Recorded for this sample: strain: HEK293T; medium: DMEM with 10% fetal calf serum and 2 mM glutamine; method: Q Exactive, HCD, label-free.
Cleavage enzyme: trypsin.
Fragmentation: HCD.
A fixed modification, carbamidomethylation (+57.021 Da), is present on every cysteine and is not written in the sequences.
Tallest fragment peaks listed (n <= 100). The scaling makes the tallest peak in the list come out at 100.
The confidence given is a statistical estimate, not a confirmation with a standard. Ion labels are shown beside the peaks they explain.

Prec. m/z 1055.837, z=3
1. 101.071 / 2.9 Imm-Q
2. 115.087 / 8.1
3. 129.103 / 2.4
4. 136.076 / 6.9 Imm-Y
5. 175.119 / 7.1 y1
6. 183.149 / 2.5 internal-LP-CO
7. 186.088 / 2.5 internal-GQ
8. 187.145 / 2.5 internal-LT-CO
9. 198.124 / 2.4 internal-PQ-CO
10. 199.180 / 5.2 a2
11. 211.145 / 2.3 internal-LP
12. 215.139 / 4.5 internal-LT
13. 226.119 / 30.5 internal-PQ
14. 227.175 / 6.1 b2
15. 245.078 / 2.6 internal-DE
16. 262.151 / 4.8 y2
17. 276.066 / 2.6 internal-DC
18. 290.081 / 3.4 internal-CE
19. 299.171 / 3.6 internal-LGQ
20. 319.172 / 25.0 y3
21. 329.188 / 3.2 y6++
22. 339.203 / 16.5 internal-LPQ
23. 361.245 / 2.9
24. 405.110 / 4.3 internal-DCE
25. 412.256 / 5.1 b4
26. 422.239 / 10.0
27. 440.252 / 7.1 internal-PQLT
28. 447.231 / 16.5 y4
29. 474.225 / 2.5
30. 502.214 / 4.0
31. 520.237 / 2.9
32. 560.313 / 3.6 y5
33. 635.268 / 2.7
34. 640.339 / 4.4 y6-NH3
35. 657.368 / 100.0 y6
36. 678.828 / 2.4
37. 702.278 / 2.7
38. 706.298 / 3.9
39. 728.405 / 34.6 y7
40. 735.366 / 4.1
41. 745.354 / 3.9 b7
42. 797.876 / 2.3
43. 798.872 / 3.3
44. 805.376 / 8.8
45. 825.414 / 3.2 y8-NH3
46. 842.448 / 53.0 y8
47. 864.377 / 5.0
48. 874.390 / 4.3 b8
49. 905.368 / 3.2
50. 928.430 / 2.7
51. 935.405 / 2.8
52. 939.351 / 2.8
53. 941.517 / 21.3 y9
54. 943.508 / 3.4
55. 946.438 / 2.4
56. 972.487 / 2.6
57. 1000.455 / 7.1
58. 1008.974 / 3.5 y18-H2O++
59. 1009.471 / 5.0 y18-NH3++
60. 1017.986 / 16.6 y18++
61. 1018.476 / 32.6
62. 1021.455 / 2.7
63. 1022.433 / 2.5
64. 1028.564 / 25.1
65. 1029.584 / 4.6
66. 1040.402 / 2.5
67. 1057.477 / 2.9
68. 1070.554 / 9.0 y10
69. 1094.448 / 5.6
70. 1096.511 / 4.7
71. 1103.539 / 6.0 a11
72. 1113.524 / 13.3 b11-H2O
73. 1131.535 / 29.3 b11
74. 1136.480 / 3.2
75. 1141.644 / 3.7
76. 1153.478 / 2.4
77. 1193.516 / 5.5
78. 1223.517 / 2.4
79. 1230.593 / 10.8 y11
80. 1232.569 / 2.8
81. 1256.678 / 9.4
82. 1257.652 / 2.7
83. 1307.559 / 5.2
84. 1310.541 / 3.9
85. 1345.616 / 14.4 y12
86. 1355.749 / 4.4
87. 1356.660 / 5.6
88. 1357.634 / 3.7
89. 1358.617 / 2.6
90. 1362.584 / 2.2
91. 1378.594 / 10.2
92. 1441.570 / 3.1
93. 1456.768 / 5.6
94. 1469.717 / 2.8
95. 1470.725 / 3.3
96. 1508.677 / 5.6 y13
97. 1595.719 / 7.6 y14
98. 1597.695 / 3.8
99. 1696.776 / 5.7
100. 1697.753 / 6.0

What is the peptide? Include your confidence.
LLGQSMDESGLPQLTSYDCEVNAPIQGSR
Estimated probability: 99%

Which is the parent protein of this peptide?
Hypoxia-inducible factor 1-alpha (HIF1A, Q16665), residues 782 to 810.

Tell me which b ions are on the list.
b2, b4, b7, b8 and b11.

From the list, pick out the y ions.
y1, y2, y3, y4, y5, y6, y7, y8, y9, y10, y11, y12, y13, y14 and y18.

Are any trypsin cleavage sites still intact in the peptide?
Zero missed sites.